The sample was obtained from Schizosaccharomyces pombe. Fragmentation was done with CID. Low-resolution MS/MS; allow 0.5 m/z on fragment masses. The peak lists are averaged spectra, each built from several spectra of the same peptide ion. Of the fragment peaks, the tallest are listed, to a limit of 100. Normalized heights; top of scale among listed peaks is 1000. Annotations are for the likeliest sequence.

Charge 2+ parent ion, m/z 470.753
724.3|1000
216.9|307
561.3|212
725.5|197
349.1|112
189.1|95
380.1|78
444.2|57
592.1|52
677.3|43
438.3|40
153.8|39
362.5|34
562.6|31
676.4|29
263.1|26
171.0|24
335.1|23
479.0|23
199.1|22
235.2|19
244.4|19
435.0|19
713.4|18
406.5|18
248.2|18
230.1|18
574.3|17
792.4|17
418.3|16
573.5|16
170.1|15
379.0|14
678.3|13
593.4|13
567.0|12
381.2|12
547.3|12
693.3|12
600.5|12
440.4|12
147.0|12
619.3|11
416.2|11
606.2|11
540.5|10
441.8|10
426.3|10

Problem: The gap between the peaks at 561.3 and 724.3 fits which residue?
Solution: The residue matching the gap of 163.0 is tyrosine (Y), residue mass 163.1.

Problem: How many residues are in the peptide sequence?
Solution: The peptide has 8 residues.

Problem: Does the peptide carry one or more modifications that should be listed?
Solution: Modifications to report: none.

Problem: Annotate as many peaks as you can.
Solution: 349.1 = y3; 561.3 = y5; 724.3 = y6; 216.9 = b2; 380.1 = b3; 479.0 = b4; 592.1 = b5; 444.2 = y4-H2O; 199.1 = b2-H2O; 189.1 = a2; 381.2 = b3 13C

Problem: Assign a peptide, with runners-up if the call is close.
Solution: SEYVITTK
Conf.: 0.99